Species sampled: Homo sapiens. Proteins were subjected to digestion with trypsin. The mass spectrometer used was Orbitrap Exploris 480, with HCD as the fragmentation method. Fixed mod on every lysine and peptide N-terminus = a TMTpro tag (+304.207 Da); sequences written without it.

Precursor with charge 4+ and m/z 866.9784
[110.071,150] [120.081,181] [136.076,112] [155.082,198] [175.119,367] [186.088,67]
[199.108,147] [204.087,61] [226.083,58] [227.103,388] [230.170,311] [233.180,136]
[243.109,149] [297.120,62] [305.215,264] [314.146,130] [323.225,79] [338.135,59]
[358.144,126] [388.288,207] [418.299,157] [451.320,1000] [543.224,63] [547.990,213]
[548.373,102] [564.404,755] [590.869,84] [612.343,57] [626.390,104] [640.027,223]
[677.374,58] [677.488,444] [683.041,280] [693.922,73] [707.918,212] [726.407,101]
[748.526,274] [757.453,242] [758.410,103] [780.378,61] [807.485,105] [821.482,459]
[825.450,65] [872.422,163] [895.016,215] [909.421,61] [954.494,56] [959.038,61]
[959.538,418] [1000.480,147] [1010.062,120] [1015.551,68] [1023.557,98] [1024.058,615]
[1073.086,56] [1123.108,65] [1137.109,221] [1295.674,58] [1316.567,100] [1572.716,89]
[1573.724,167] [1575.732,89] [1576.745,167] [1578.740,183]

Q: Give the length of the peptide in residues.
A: The peptide is 22 residues long.

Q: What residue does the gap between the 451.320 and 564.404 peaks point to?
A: The interval measures 113.084 and matches leucine or isoleucine (L/I), residue mass 113.084.

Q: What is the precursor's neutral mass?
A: The m/z less the proton mass (1.00728), all multiplied by 4, is 3463.884 Da.

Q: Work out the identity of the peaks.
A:
451.320	y1
564.404	y2
677.488	y3
748.526	y4
590.869	b5++
626.390	b6++
707.918	b7++
757.453	b8++
821.482	b9++
547.990	b9+++
895.016	b10++
959.538	b11++
640.027	b11+++
1024.058	b12++
683.041	b12+++
1137.109	b14++
758.410	b14+++
1015.551	b12-NH3++
186.088	int(AN)
199.108	int(EP-CO)
227.103	int(EP)
243.109	int(NQ)
314.146	int(ANQ)
358.144	int(PEM)
543.224	int(PEMAN)
120.081	immonium F
136.076	immonium Y
305.215	cleaved tag

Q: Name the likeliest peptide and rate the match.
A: {"RKTGEAYVQFEEPEMANQALLK": "high"}

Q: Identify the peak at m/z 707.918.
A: Peak at m/z 707.918, assigned b7++: the first 7 residues (RKTGEAY), charge 2+.